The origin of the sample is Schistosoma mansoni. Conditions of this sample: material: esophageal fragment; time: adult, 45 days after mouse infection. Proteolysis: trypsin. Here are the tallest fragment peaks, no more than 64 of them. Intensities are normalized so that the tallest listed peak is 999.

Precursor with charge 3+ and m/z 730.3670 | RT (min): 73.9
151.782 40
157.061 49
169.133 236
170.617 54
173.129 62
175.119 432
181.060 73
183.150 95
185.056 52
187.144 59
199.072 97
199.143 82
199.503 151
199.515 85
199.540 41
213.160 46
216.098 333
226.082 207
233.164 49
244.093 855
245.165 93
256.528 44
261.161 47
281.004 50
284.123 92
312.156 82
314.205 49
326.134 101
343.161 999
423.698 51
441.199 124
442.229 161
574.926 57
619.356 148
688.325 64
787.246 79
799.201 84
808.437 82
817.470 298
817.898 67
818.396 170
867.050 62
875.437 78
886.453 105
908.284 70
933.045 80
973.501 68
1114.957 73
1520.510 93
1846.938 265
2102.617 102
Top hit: NEVVIPVDEFDDIREMLR
P(correct): 90%
Mods: none; Monoisotopic mass: 2188.0834 Da; Precursor error: -1.9 ppm; Matched intensity: 59%; Bonds covered: 6 of 17; Protein match: BTB domain-containing protein (A0A5K4F8F1); Position in protein: 91-108; Protein's organism: Schistosoma mansoni; Observed mass: 2188.079 Da; Stretches of unproven order: N1-E2, P6-D12, I13-L17
What each peak is: 175.119 = y1 | 199.143 = internal-VV | 213.160 = internal-VI | 216.098 = a2 | 226.082 = b2-H2O | 244.093 = b2 | 312.156 = internal-PVD | 326.134 = b3-NH3 | 343.161 = b3 | 441.199 = internal-PVDE | 442.229 = b4 | 817.470 = y6 | 817.898 = y13^2+ | 973.501 = y16^2+ | 1846.938 = y15